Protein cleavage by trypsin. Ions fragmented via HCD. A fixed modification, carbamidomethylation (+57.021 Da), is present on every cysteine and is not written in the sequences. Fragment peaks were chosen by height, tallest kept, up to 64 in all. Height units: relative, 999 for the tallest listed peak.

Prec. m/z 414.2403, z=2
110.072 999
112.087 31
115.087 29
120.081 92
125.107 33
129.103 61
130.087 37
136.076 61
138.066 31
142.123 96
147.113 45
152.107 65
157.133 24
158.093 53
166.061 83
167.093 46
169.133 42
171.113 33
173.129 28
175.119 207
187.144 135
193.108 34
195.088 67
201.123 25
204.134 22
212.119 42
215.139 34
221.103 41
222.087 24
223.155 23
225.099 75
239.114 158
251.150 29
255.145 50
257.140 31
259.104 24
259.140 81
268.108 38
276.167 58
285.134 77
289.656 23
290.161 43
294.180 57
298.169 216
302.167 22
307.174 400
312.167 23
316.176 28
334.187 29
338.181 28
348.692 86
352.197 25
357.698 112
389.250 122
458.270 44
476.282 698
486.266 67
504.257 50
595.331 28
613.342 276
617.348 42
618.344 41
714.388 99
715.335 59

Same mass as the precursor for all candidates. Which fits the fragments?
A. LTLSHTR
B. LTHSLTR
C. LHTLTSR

Answer: B

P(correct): 99%
Peak assignments:
- 110.07: imm H
- 112.09: imm R-NH3
- 158.09: y1-NH3
- 173.13: int SL-CO
- 175.12: y1
- 187.14: a2
- 201.12: int SL
- 215.14: b2
- 221.10: int TH-H2O
- 225.10: int HS
- 239.11: int TH
- 259.14: y2-NH3
- 276.17: y2
- 298.17: y5-H2O++
- 307.17: y5++
- 334.19: b3-H2O
- 338.18: int HSL
- 348.69: y6-H2O++
- 352.20: b3
- 357.70: y6++
- 389.25: y3
- 458.27: y4-H2O
- 476.28: y4
- 595.33: y5-H2O
- 613.34: y5
- 714.39: y6